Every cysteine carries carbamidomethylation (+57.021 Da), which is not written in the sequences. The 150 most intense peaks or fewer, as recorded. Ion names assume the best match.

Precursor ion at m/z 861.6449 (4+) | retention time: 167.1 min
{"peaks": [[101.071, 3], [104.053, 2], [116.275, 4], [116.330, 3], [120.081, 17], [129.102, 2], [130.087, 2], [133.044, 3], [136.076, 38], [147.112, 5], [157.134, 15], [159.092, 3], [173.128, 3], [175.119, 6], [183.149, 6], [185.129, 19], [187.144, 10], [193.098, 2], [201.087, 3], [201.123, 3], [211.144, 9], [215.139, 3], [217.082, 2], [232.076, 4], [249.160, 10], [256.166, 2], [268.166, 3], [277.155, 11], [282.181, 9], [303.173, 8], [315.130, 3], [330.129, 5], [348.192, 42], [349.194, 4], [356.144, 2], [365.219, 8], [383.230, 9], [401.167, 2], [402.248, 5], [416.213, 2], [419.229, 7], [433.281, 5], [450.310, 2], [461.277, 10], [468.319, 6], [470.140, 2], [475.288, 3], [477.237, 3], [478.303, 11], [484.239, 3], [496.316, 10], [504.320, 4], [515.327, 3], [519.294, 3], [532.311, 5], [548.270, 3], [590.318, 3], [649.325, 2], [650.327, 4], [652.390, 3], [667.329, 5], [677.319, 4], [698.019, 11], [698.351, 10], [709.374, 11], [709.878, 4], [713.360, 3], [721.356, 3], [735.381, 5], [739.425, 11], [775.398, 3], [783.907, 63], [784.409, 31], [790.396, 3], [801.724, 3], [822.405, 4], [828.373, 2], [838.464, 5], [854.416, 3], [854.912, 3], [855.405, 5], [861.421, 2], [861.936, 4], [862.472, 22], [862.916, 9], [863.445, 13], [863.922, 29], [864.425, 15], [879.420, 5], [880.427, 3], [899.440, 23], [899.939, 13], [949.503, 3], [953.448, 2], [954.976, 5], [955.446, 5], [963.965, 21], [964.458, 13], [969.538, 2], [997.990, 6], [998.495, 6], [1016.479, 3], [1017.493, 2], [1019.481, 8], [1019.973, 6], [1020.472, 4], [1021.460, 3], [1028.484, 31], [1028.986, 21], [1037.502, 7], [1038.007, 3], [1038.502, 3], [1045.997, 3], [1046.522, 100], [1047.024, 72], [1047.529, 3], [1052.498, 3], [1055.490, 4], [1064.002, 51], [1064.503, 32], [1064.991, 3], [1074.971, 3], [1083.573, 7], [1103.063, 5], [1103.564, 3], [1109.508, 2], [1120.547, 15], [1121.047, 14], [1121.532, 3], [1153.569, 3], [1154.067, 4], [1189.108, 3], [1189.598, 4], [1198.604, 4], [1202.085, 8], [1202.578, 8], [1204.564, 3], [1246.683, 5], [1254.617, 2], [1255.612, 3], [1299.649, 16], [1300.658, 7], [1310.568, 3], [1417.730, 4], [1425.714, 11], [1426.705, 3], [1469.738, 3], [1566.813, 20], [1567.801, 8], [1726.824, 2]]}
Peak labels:
| m/z | ion |
|---|---|
| 101.071 | immonium Q |
| 104.053 | immonium M |
| 120.081 | immonium F |
| 129.102 | y1-18 |
| 130.087 | y1-17 |
| 133.044 | immonium C(cam) |
| 147.112 | y1 |
| 173.128 | a2 |
| 201.123 | b2 |
| 475.288 | y4 |
| 590.318 | y5 |
| 649.325 | y12^2 |
| 698.019 | y19^3 |
| 698.351 | y19^3 iso1 |
| 721.356 | y6 |
| 822.405 | y7 |
| 879.420 | y8 |
| 880.427 | y8 iso1 |
| 1019.481 | y10-18 |
| 1037.502 | y10 |
| 1038.502 | y10 iso1 |
| 1046.522 | y19^2 |
| 1047.024 | y19^2 iso1 |
| 1047.529 | y19^2 iso2 |
Possible peptides:
1) VTDESSGCALTCAQFHPDGLIFGTGTMDSQIK (prob. 90%)
Molecular formula: C145H227N39O52S3 | Share of listed intensity explained: 21% | Protein: Pre-mRNA-processing factor 19 (PRPF19, Q5ZMA2) | Protein positions: 345-376 | Organism: Gallus gallus | Precursor neutral mass: 3442.550 Da

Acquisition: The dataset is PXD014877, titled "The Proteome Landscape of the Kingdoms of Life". Conditions of this sample: organism: Gallus gallus; fraction: high-pH fraction 7. Proteins were proteolysed with trypsin. Tandem mass spectra were obtained on Q Exactive by means of HCD fragmentation.